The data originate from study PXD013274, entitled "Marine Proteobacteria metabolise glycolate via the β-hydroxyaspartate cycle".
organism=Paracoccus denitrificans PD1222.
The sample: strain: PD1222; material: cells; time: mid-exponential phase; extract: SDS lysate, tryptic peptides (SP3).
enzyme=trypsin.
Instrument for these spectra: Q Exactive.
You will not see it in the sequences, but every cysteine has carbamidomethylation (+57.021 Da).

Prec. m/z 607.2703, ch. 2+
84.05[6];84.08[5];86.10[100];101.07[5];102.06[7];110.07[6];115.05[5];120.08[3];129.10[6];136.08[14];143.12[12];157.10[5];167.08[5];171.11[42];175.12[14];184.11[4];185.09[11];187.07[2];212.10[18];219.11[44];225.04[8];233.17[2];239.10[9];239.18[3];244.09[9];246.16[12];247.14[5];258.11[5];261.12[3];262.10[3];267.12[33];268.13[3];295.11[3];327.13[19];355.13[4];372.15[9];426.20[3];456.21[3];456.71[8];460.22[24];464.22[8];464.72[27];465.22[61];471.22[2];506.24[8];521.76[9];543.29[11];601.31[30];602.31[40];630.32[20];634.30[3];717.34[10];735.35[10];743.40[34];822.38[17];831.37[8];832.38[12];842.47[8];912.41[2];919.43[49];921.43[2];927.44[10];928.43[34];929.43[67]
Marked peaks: y1 = 175.12 | y2 = 246.16 | y4 = 506.24 | y5 = 634.30 | y6 = 735.35 | y7 = 822.38 | y8 = 919.43 | y8 2+ = 460.22 | b2 = 295.11 | y6-H2O = 717.34 | a2 = 267.12 | imm. E-H2O = 84.05 | imm. Q = 101.07 | imm. E = 102.06 | imm. Y = 136.08
Best hit: YMPSTQMEAR
Probability correct: 99%
Modified residues: none
Calculated monoisotopic mass: 1212.5267 Da
Share of listed intensity explained: 22%
Cleavages seen: 7 of 9
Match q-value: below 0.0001
Source protein: TonB-dependent siderophore receptor (Pden_3029, A1B6G8)
Measured neutral mass: 1212.526 Da